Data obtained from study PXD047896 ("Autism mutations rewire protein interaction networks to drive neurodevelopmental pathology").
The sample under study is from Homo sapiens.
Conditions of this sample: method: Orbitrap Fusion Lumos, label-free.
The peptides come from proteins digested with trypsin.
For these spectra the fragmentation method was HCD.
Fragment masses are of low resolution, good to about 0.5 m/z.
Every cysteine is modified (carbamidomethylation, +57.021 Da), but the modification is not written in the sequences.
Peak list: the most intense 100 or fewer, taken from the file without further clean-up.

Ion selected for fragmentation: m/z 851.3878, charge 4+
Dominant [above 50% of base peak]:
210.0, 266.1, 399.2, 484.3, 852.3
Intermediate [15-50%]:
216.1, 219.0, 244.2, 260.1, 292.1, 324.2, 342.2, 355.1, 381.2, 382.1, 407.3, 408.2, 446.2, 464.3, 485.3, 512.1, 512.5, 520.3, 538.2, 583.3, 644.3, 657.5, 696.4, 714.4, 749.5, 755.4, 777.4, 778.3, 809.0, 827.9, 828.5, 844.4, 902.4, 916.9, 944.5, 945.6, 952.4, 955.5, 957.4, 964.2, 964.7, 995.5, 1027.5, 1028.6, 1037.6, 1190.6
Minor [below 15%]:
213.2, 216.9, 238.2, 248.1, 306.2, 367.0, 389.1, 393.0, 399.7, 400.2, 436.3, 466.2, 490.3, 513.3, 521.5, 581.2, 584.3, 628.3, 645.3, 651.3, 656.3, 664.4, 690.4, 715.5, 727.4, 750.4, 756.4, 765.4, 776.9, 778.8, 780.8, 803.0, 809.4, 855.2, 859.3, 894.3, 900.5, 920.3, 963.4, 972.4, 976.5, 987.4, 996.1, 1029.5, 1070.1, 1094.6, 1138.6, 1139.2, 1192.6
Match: (pyro)-QETGIAGHPTYQFSANTGPAHYM(ox)TEGHLTMR, confident
Intensity explained: 26%; Cleavages seen: 14 of 30; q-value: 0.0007; From protein: Dual specificity tyrosine-phosphorylation-regulated kinase 1A (DYRK1A, Q13627); Species: Homo sapiens; Measured neutral mass: 3401.522 Da; Stretches of unproven order: Q1-T3, G7-H8, P9-Y11, Q12-F13, S14-N16, T17-M23, T24-E25, M30-R31
Peak assignments:
306.2  y2
324.2  b3-H2O
342.2  b3
381.2  b4-H2O
399.2  b4
407.3  y3
512.1  b5
520.3  y4
583.3  b6
584.3  b6 isotope
657.5  y5
696.4  y6-H2O or y11++
714.4  y6
715.5  y6 isotope
777.4  b8
859.3  y15++
944.5  y8
995.5  y18++
1138.6  b11